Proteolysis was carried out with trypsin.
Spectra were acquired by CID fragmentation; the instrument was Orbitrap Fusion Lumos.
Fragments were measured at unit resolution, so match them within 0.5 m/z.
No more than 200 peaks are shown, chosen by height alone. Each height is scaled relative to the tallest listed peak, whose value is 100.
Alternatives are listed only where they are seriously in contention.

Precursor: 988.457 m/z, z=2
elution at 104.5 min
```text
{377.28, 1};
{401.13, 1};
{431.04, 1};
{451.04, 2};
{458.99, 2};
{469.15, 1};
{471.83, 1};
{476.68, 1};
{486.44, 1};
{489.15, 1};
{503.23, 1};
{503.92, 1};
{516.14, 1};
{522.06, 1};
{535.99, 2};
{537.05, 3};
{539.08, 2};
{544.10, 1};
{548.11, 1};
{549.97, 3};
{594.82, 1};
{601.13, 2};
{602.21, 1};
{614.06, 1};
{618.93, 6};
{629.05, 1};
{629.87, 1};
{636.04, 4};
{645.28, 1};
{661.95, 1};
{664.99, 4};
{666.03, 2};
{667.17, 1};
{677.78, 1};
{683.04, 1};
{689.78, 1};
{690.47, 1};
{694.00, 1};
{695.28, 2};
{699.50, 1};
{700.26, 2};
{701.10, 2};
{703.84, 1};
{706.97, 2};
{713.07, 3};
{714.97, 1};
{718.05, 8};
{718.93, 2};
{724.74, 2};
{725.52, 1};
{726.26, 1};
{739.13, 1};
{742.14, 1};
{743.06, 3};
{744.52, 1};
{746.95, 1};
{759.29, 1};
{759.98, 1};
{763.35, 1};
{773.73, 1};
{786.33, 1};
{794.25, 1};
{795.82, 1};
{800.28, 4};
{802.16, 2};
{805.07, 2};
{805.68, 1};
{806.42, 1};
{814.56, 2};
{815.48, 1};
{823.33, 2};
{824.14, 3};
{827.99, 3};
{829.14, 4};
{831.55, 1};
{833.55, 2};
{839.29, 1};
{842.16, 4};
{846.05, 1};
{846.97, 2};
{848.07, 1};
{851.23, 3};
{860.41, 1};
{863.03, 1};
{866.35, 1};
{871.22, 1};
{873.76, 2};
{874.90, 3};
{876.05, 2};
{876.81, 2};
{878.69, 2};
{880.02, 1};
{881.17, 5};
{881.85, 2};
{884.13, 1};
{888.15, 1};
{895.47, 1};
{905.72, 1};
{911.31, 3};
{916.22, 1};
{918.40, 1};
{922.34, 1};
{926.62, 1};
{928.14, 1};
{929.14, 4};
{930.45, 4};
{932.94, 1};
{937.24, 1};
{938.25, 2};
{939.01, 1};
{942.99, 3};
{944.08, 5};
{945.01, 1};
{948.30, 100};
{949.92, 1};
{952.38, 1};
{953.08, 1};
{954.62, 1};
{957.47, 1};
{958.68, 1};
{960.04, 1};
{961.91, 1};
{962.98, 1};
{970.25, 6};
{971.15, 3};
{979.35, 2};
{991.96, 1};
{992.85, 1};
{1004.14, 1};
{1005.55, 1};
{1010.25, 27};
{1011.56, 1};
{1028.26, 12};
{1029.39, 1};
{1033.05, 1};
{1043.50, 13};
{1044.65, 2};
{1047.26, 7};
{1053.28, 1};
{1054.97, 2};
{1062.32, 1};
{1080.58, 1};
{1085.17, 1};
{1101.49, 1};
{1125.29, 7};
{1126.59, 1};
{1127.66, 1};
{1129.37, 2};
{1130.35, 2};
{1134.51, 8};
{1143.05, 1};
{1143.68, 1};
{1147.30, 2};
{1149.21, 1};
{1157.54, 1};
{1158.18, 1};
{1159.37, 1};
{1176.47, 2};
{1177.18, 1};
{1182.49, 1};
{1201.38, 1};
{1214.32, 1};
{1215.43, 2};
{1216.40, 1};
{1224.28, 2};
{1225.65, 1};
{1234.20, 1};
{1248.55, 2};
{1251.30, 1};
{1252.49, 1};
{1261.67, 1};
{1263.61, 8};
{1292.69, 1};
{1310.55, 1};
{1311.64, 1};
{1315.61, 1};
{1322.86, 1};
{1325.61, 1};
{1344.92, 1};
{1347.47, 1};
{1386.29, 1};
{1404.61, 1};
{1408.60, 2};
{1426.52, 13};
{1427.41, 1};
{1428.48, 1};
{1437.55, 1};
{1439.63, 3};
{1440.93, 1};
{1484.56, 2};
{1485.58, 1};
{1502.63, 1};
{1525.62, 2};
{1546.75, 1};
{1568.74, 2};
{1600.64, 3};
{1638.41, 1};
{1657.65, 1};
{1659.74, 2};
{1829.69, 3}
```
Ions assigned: y4 (537.05), y5 +V (636.04), y8 +GSA (851.23), y9 +P (948.30), y10 +V (1047.26), y11 +S (1134.51), y12 +E (1263.61), y13 +Y (1426.52), b5 (549.97), b6 +Y (713.07), b7 +E (842.16), b8 +S (929.14), b9 +V (1028.26), b10 +P (1125.29), b14 (1439.63), b17 +ENF (1829.69), b7-H2O (824.14), b8-H2O (911.31), b9-H2O (1010.25), y13 isotope (1427.41)
Interpretation: N(+0.98)GMFVYESVPGSAVENFK
Est. probability: 0.95
Mods: deamidation on N1; Elemental formula: C89H130N20O29S; Monoisotopic mass: 1974.9033 Da; Bond coverage: 9 of 17; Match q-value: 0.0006; Order not fixed by the main ion series: N1-V5, G11-A13, E15-F17